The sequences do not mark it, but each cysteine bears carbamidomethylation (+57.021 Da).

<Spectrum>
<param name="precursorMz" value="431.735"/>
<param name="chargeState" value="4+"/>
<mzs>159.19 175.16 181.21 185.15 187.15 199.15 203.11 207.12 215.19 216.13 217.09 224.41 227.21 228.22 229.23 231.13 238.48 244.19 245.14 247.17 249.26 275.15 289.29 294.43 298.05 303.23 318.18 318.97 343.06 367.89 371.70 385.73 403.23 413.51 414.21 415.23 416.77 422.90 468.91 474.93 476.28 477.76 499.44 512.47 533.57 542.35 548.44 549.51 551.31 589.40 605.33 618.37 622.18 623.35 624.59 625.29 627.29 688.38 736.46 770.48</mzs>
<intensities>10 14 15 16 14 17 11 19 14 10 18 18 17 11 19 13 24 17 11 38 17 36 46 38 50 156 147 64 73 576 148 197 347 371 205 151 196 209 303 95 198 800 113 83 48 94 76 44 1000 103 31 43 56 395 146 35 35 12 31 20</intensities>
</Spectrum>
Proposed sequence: K(+4)EITFFQTHPYFR(+6)
Estimated probability: 99%
PTMs: a SILAC label on K1 and a heavy SILAC label on R13; Elemental formula: C77[13C]6H112[2H]4N20O20; Theoretical neutral mass: 1722.9127 Da; Bonds covered: 4 of 12; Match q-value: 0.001; Protein match: Interferon-induced GTP-binding protein Mx2 (MX2, P20592); Position in protein: 345-357; Neutral mass: 1722.911 Da; Order taken from the database: K1-T4, T8-R13
Peak assignments: 551.31 [y8++]; 477.76 [y7++]; 367.89 [y8+++]; 623.35 [b5]; 413.51 [y6++]; 468.91 [y7-H2O++]; 476.28 [b4]; 385.73 [b6++]; 542.35 [y8-H2O++]; 605.33 [b5-H2O]

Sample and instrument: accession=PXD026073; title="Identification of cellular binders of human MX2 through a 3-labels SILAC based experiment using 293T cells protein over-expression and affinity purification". Sample source (organism): Homo sapiens. Conditions of this sample: strain: 293T; material: cell lysate; extract: streptavidin affinity purification. The peptides come from proteins digested with trypsin. What were the spectra measured on? LTQ Orbitrap Velos. Fragment masses are of low resolution, good to about 0.5 m/z.